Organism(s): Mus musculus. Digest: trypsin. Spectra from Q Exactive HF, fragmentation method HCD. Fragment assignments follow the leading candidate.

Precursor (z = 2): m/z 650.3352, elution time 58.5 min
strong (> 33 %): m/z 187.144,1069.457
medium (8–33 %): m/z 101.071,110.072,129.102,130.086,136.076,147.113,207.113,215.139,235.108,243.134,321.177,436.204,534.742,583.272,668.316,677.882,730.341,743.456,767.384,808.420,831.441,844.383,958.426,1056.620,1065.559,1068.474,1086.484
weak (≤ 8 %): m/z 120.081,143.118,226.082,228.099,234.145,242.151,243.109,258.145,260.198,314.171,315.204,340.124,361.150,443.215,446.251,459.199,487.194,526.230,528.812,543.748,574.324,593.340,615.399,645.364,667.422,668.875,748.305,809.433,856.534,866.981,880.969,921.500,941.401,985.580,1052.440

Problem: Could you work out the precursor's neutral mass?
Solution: By the relation M = (m/z − 1.00728) × 2, M is 1298.656 Da.

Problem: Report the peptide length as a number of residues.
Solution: 12 residues in total.

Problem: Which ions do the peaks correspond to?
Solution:
| m/z | ion |
|---|---|
| 147.113 | y1 +K |
| 260.198 | y2 +L |
| 574.324 | y5 +NAE |
| 645.364 | y6 +A |
| 808.420 | y7 +Y |
| 921.500 | y8 +I |
| 1065.559 | y10 +GS |
| 235.108 | b2 +AY |
| 129.102 | y1-H2O |
| 130.086 | y1-NH3 |
| 314.171 | y6-H2O++ |
| 361.150 | b4-H2O |
| 207.113 | a2 |
| 258.145 | internal GSI |
| 136.076 | imm Y |

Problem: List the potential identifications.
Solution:
#1 AYGSIYANAELK 99%

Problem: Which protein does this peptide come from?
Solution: Contactin-1 (Cntn1, P12960), residues 396 to 407.

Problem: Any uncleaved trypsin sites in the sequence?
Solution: It has none.